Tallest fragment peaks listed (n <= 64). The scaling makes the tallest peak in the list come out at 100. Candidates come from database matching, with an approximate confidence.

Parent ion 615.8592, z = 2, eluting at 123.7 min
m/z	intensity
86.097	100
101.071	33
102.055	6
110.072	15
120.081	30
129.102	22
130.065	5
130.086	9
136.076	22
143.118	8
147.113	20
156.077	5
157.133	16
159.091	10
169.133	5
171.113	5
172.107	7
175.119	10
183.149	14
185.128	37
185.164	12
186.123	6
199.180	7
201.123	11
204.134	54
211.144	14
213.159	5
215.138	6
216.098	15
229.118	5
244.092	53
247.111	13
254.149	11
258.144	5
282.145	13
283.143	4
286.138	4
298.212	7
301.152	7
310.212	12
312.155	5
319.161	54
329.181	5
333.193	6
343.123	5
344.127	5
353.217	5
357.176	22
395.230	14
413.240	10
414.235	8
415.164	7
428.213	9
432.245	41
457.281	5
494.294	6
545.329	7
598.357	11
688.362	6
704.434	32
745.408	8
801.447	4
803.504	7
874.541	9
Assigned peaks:
mz,ion
147.113,y1 +K
395.230,y3 +FT
494.294,y4 +V
704.434,y6 +PL
803.504,y7 +V
874.541,y8 +A
244.092,b2 +[Carbamidomethyl]-AD
357.176,b3 +I
428.213,b4 +A
129.102,y1-H2O
130.086,y1-NH3
101.071,a1
216.098,a2
329.181,a3
310.212,int. VPL
457.281,int. PLVF
86.097,L/I immonium
120.081,F immonium
Proposed peptide: [Carbamidomethyl]-ADIAVPLVFTK
Certainty: 60%
Also possible: AD[Carbamidomethyl]IAVPLVFTK - 10%

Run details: The specimen is from Mus musculus. Recorded for this sample: genotype: wild type. The protease here was trypsin. MS2 spectra: HCD, acquired on Q Exactive Plus.